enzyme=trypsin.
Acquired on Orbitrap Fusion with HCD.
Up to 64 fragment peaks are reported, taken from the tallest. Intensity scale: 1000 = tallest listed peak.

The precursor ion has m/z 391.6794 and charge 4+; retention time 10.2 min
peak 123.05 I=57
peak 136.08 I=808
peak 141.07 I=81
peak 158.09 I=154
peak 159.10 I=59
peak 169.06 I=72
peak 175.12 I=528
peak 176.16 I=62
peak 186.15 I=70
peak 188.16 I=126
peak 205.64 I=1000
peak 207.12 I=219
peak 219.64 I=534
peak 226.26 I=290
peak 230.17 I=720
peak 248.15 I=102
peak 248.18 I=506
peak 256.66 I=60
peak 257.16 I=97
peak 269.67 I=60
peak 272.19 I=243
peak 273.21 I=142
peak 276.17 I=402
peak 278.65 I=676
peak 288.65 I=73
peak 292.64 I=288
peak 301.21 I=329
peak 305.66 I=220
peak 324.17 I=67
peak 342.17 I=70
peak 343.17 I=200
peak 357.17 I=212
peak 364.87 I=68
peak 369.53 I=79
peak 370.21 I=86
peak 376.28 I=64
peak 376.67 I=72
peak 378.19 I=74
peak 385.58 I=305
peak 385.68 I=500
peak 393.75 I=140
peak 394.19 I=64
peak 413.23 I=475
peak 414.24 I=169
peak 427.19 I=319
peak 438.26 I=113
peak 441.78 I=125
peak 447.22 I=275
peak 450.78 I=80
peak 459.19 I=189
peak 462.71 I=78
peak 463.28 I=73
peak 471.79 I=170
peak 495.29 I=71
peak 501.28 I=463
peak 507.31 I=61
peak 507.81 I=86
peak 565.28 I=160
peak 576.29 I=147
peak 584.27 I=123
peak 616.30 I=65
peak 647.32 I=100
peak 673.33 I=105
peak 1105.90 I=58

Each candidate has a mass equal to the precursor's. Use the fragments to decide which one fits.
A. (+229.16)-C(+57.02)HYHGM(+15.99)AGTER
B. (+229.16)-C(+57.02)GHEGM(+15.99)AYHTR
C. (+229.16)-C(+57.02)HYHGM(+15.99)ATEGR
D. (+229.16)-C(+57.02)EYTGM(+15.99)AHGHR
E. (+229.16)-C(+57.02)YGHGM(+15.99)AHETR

B

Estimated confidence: 99%
Assignments:
mz,ion
136.08,imm Y
158.09,y1-NH3+
175.12,y1+
207.12,y3++
230.17,whole tag
276.17,y2+
288.65,y4++
292.64,b3++
324.17,y5++
357.17,b4++
376.67,b5-H2O++
385.68,b5++
413.23,y3+
447.22,b2+
459.19,b6++
576.29,y4+
647.32,y5+